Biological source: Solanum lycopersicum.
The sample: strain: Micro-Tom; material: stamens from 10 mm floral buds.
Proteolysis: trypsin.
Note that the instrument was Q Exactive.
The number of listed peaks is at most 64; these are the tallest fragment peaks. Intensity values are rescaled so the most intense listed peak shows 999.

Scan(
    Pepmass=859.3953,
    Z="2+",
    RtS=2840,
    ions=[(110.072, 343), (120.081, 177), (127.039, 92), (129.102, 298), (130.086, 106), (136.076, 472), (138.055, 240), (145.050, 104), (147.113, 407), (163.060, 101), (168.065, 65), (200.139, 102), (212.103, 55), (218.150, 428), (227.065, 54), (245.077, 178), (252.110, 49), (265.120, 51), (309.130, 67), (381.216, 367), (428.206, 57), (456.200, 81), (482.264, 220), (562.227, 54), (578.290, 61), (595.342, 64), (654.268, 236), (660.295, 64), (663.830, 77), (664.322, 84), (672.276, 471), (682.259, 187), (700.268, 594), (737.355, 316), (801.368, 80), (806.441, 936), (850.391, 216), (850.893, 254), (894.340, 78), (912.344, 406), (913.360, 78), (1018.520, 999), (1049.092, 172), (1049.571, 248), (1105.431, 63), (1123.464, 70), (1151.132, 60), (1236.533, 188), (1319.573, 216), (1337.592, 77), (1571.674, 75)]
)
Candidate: EDFGGGHPDPNLTYAK, 0.99
Modifications: none
Source protein: phosphoglucomutase (alpha-D-glucose-1,6-bisphosphate-dependent) (LOC101267885, A0A3Q7G087)
Location: 260-275
Organism: Solanum lycopersicum
Fragment annotation:
110.072,imm H
120.081,imm F
129.102,y1-H2O
130.086,y1-NH3
136.076,imm Y
147.113,y1
200.139,y2-H2O
212.103,internal PN
218.150,y2
227.065,b2-H2O
245.077,b2
252.110,internal GGH
265.120,internal TY
309.130,internal GGGH
381.216,y3
482.264,y4
562.227,b11^2
578.290,y10^2
595.342,y5
660.295,b13-H2O^2
663.830,y13^2
672.276,a7
682.259,b7-H2O
700.268,b7
737.355,y14^2
806.441,y7
850.391,parent-H2O^2
850.893,parent-NH3^2
894.340,b9-H2O
912.344,b9
1018.520,y9
1105.431,b11-H2O
1123.464,b11
1236.533,b12
1319.573,b13-H2O
1337.592,b13
1571.674,b15